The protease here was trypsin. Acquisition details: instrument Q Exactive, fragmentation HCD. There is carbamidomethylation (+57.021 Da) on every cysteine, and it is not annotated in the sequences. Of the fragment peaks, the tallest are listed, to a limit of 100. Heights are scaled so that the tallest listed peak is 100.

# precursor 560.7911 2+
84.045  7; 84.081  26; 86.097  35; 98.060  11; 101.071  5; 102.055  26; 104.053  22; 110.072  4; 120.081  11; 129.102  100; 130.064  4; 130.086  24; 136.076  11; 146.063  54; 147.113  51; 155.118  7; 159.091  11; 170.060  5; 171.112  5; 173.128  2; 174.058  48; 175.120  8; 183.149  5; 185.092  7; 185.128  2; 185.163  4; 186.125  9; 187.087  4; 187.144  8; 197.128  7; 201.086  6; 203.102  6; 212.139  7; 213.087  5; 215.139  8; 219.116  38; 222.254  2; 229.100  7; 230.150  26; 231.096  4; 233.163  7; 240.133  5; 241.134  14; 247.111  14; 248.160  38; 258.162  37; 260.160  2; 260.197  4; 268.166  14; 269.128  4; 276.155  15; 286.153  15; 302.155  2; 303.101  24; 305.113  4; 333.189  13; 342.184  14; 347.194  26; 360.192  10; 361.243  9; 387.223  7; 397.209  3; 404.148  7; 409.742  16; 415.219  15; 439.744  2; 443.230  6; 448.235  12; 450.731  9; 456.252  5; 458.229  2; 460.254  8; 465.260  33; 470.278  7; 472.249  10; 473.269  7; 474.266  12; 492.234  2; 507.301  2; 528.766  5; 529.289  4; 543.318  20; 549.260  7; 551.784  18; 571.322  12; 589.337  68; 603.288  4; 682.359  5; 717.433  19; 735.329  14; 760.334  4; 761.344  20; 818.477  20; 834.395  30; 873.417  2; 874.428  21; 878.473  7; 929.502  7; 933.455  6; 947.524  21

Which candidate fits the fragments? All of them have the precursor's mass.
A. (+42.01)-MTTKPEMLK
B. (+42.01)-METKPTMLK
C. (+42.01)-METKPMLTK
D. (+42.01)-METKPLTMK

Select C ((+42.01)-METKPMLTK). How many b and y ions match? 5 for A, 11 for B, 14 for C and 10 for D.

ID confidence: 99%
Interpreted peaks: 147.11 y1; 248.16 y2; 361.24 y3; 589.34 y5; 717.43 y6; 818.48 y7; 409.74 y7++; 947.52 y8; 474.27 y8++; 174.06 b1; 303.10 b2; 404.15 b3; 760.33 b6; 873.42 b7; 129.10 y1-H2O; 130.09 y1-NH3; 230.15 y2-H2O; 571.32 y5-H2O; 929.50 y8-H2O; 465.26 y8-H2O++; 146.06 a1; 551.78 precursor-H2O++; 187.14 int LT-CO; 197.13 int LT-H2O; 203.10 int ET-CO; 213.09 int ET-H2O; 215.14 int LT; 229.10 int PM; 231.10 int ET; 342.18 int PML; 443.23 int PMLT; 470.28 int KPML; 84.05 Imm-E-H2O; 84.08 Imm-K-NH3; 86.10 Imm-L/I; 102.06 Imm-E; 104.05 Imm-M